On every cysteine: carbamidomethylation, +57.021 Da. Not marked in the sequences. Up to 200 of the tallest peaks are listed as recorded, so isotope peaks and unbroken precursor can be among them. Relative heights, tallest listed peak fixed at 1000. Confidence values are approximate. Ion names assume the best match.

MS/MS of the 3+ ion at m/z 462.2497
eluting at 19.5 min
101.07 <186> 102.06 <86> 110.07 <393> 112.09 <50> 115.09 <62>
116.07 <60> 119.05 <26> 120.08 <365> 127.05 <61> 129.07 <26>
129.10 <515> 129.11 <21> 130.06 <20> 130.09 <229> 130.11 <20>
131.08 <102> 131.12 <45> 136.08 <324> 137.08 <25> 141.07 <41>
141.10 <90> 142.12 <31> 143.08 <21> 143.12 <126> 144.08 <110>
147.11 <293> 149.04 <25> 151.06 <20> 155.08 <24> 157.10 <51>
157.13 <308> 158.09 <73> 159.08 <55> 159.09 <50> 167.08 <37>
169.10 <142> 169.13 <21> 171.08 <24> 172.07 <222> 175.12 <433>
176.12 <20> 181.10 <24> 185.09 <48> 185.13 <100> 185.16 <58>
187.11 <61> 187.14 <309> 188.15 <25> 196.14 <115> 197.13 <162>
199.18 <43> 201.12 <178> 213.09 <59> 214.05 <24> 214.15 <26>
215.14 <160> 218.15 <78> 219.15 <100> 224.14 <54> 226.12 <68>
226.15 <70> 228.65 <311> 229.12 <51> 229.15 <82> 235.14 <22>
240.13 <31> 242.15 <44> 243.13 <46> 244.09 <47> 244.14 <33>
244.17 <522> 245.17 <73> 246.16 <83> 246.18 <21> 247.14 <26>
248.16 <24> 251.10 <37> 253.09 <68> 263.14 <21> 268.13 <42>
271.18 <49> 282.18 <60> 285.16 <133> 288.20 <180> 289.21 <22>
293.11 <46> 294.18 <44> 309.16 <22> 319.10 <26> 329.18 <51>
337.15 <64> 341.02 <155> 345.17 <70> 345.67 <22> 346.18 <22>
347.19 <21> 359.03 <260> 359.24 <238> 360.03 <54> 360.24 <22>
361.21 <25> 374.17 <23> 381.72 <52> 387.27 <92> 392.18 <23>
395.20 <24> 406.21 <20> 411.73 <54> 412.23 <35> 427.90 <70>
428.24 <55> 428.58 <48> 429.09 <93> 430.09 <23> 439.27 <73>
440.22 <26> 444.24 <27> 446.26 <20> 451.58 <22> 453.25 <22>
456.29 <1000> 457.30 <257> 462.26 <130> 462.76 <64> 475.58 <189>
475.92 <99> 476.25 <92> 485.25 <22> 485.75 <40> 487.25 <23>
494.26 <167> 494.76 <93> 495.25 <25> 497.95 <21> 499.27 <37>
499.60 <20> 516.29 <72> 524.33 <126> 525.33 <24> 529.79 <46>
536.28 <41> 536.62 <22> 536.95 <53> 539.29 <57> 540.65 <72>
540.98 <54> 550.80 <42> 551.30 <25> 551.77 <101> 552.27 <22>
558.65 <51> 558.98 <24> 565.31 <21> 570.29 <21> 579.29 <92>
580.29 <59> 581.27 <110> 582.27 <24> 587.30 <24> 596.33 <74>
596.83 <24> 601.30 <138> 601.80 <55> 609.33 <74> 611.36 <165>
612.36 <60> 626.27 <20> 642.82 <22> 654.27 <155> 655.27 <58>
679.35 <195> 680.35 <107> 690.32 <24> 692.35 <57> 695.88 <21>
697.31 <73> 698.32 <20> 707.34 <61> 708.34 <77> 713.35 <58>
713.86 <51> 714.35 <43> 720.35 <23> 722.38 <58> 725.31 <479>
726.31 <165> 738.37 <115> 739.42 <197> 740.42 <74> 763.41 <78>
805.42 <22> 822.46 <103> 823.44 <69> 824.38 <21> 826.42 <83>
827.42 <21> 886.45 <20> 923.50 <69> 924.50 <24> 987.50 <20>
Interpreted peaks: y1 = 175.12; y2 = 288.20; y3 = 387.27; y4 = 524.33; y5 = 611.36; y6 = 739.42; y7 = 886.45; y8 = 987.50; y8^2 = 494.26; y9^2 = 550.80; b2 = 172.07; b3 = 285.16; y1-NH3 = 158.09; y2-NH3 = 271.18; y6-H2O^2 = 361.21; y7-CH4SO = 822.46; y8-CH4SO^2 = 462.26; y8-H2O^2 = 485.25; y8-NH3^2 = 485.75; b3-NH3 = 268.13; a2 = 144.08; imm Q = 101.07; imm H = 110.07; imm R-NH3 = 112.09; imm R = 129.11; y1 iso1 = 176.12; y2 iso1 = 289.21; y8^2 iso1 = 494.76; y8^2 iso2 = 495.25; y4 iso1 = 525.33; y9^2 iso1 = 551.30; y5 iso1 = 612.36
First choice: NGLITM(+15.99)QSHVIR
Estimated confidence: 99%
Modified residues: oxidation on M6
Precursor error: -1.4 ppm
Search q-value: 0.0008
Protein: General transcription factor 3C polypeptide 1 (GTF3C1, Q12789)
Position in protein: 219-230
Observed mass: 1383.727 Da

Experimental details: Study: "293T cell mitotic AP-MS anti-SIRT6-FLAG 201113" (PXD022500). Species: Homo sapiens. The digestion used trypsin. Peptides were fragmented with HCD and the spectra were recorded on Q Exactive HF.